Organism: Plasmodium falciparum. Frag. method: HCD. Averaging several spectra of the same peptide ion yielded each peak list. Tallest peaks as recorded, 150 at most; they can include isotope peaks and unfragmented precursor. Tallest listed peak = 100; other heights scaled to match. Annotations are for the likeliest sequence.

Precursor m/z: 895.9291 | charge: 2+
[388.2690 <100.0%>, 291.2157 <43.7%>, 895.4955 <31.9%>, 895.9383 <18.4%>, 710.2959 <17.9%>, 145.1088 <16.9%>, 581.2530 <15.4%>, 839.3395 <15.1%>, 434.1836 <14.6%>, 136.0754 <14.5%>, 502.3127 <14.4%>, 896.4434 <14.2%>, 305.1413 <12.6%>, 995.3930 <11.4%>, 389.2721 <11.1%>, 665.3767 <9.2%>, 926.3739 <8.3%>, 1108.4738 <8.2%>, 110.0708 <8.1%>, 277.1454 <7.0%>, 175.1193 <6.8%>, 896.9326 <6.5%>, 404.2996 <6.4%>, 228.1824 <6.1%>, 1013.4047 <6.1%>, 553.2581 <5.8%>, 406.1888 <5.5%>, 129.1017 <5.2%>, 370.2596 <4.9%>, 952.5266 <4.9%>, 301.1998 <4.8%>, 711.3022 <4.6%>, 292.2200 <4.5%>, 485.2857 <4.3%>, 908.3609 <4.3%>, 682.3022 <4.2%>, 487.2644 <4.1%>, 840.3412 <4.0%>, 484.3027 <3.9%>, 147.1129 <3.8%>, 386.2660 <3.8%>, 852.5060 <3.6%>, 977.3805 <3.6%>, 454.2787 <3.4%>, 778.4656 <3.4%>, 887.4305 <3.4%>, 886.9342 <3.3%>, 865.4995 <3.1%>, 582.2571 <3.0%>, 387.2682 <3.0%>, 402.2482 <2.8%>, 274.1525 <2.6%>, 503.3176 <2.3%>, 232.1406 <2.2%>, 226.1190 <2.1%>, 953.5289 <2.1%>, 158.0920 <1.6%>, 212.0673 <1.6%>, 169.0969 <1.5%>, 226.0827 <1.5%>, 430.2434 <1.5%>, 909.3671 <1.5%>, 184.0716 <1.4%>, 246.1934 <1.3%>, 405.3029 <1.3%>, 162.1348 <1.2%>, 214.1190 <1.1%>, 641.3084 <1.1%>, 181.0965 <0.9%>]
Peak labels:
m/z 136.0754: imm Y
m/z 145.1088: cleaved tag
m/z 277.1454: a1
m/z 291.2157: y1
m/z 292.2200: y1 isotope
m/z 305.1413: b1
m/z 370.2596: y2-H2O
m/z 388.2690: y2
m/z 389.2721: y2 isotope
m/z 406.1888: a2
m/z 434.1836: b2
m/z 484.3027: y3-H2O
m/z 485.2857: y3-NH3
m/z 502.3127: y3
m/z 503.3176: y3 isotope
m/z 553.2581: a3
m/z 581.2530: b3
m/z 582.2571: b3 isotope
m/z 665.3767: y4
m/z 682.3022: a4
m/z 710.2959: b4
m/z 711.3022: b4 isotope
m/z 778.4656: y5
m/z 839.3395: b5
m/z 840.3412: b5 isotope
m/z 865.4995: y6
m/z 886.9342: p-H2O++
m/z 887.4305: p-H2O++ isotope
m/z 895.9383: p++
m/z 896.4434: p++ isotope
m/z 896.9326: p++ 2nd isotope
m/z 908.3609: b6-H2O
m/z 909.3671: b6-H2O isotope
m/z 926.3739: b6
m/z 952.5266: y7
m/z 953.5289: y7 isotope
m/z 995.3930: b7-H2O
m/z 1013.4047: b7
m/z 1108.4738: b8-H2O
Rank 1: [iTRAQ4plex]-C[Carbamidomethyl]EFEESSLYNPK[iTRAQ4plex] (confident, 99%)
Intensity explained: 78% | Bonds covered: 11 of 11